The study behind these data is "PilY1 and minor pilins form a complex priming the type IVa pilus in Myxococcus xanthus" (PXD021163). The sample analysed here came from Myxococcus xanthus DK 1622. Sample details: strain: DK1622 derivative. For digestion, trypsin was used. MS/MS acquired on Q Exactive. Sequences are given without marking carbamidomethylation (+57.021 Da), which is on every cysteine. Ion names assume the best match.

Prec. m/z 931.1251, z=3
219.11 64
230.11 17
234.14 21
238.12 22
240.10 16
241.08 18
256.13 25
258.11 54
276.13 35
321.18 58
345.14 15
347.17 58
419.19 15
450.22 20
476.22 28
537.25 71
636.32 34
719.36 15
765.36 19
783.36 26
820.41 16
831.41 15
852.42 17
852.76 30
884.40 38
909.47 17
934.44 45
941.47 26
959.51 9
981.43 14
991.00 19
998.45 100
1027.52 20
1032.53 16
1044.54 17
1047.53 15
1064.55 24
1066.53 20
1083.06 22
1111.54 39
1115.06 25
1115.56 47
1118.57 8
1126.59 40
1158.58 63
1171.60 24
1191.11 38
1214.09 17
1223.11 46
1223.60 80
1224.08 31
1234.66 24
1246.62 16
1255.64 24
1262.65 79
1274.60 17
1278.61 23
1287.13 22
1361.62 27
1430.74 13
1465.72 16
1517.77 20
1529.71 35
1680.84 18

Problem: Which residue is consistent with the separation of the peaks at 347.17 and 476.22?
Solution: A residue mass of 129.04, that of glutamate (E), matches the observed gap of 129.05.

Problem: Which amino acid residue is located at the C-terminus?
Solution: Lysine, K.

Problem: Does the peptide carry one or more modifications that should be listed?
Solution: Yes. Reportable: oxidation on M19.

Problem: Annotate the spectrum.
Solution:
m/z 998.45: y(9)+
m/z 1223.60: y(22)++ iso1
m/z 1262.65: b(11)+
m/z 537.25: y(5)+
m/z 219.11: b(2)+
m/z 1158.58: y(21)++
m/z 347.17: b(3)+
m/z 321.18: y(3)+
m/z 258.11: internal QE
m/z 1115.56: y(20)++ iso1
m/z 1223.11: y(22)++
m/z 934.44: y(9)-CH4SO+
m/z 1126.59: y(21)-CH4SO++
m/z 1111.54: y(10)+
m/z 884.40: y(8)+
m/z 1191.11: y(22)-CH4SO++
m/z 276.13: internal FQ
m/z 1529.71: y(14)+
m/z 636.32: y(6)+
m/z 476.22: b(4)+
m/z 1361.62: y(12)+
m/z 941.47: y(17)++
m/z 783.36: y(7)+
m/z 1115.06: y(20)++
m/z 256.13: internal PAS
m/z 1064.55: y(19)++
m/z 1234.66: a(11)+
m/z 1278.61: y(23)-NH3++
m/z 238.12: internal PAS-H2O
m/z 1287.13: y(23)++
m/z 1083.06: y(20)-CH4SO++
m/z 234.14: y(2)+
m/z 450.22: y(4)+
m/z 1066.53: b(9)+
m/z 1517.77: b(14)+
m/z 765.36: y(14)++
m/z 991.00: y(18)++
m/z 1680.84: b(15)+
m/z 230.11: internal QE-CO
m/z 1274.60: y(11)+
m/z 1214.09: y(22)-H2O++
m/z 909.47: y(17)-CH4SO++
m/z 820.41: y(8)-CH4SO+
m/z 240.10: internal QE-H2O
m/z 1465.72: y(14)-CH4SO+
m/z 345.14: internal QES
m/z 419.19: internal PASY
m/z 719.36: y(7)-CH4SO+
m/z 1047.53: y(10)-CH4SO+
m/z 981.43: y(9)-NH3+
m/z 1430.74: b(13)+

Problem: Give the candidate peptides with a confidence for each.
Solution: AFQESTFVRPVPASYINTM[+15.9949]VSESSK (0.99)